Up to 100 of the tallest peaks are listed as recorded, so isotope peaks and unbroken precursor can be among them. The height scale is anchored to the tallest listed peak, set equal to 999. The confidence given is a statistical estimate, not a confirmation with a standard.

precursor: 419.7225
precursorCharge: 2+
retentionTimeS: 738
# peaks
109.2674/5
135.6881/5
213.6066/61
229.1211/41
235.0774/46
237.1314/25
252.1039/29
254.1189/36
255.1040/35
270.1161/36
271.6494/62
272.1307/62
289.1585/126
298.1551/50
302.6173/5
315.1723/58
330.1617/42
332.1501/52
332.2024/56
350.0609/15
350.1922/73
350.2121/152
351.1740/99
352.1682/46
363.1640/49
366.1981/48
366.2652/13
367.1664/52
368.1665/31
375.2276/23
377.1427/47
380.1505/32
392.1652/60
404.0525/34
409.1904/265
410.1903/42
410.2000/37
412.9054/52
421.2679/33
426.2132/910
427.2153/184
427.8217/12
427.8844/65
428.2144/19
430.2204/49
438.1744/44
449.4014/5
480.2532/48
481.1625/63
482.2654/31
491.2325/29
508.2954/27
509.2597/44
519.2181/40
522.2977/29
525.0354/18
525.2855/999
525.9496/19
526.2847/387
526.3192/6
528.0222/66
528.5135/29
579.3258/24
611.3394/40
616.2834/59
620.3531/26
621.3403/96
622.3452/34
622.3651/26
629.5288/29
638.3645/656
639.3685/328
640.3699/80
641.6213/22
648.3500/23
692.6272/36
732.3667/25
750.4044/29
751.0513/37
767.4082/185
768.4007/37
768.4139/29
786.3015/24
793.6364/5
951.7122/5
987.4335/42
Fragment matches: y4 525.2855; y3 426.2132; y5 638.3645; y4 13C 526.2847; y5 13C 639.3685; y3-NH3 409.1904; y6 767.4082; y3 13C 427.2153; internal LVH 350.2121; y2 289.1585; internal VHN 351.1740; y5-NH3 621.3403; y5 13C2 640.3699; y2-NH3 272.1307; y3-NH3 13C 410.1903; y5-NH3 13C 622.3452; internal HN 252.1039; y6 13C 768.4139; internal VH 237.1314; y3 13C2 428.2144
Assignment: AELVHNR (prob. 0.99)
Modified residues: none | Elemental formula: C35H59N13O11 | Calculated monoisotopic mass: 837.4457 Da | Precursor mass error: -18.2 ppm | Share of listed intensity explained: 67% | Bonds covered: 5 of 6 | Termini: one end was not made by the enzyme | Order not shown by the fragments: N6-R7

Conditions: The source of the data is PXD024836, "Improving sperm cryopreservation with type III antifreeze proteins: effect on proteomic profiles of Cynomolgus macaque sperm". The sample: organism: Macaca fascicularis; material: sperm. The protease used was trypsin. Instrument = timsTOF Pro.